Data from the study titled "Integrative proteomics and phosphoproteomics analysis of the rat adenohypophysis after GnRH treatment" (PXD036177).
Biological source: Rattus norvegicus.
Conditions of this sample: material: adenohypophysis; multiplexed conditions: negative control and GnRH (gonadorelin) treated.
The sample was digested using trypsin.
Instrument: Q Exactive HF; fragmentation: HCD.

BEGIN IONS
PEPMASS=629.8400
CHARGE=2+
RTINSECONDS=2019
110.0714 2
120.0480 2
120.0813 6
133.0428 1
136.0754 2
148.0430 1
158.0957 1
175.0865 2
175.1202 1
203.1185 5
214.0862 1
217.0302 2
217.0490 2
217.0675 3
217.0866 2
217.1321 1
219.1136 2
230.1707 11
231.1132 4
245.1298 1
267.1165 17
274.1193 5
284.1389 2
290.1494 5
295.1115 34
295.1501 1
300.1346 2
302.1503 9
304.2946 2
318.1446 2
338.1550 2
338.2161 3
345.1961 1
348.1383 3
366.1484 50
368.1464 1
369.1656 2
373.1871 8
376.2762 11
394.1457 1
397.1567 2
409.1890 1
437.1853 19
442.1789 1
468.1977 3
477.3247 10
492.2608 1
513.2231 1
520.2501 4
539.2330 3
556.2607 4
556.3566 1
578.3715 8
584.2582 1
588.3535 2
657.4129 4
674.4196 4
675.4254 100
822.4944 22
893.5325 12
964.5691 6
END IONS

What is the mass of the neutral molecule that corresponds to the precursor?
Applying (m/z − 1.00728) × 2 yields 1257.665 Da.

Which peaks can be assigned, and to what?
120.0480 a1; 120.0813 imm(F); 217.1321 int. FP-CO; 219.1136 int. FA; 230.1707 cleaved tag; 231.1132 b2-CH4SO; 245.1298 int. FP; 267.1165 a2; 290.1494 int. FAA; 295.1115 b2; 302.1503 b3-CH4SO; 338.1550 a3; 338.2161 y4²⁺; 348.1383 b3-H2O; 366.1484 b3; 373.1871 b4-CH4SO; 376.2762 y1; 409.1890 a4; 437.1853 b4; 477.3247 y2; 556.2607 a5; 578.3715 y3; 584.2582 b5; 657.4129 y4-H2O; 675.4254 y4; 822.4944 y5; 893.5325 y6; 964.5691 y7

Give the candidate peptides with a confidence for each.
M(+15.99)FAAFPTTK(+229.16)
Chance of being right: 99%
Other possibilities: nothing close

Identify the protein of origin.
Hemoglobin subunit alpha-1/2 (Hba1, P01946), residues 33 to 41 (other genes whose proteins hold it: 5).

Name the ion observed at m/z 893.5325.
The peak at m/z 893.5325 is the ion y6, which here means the last 6 residues (AFPTTK), charge 1+.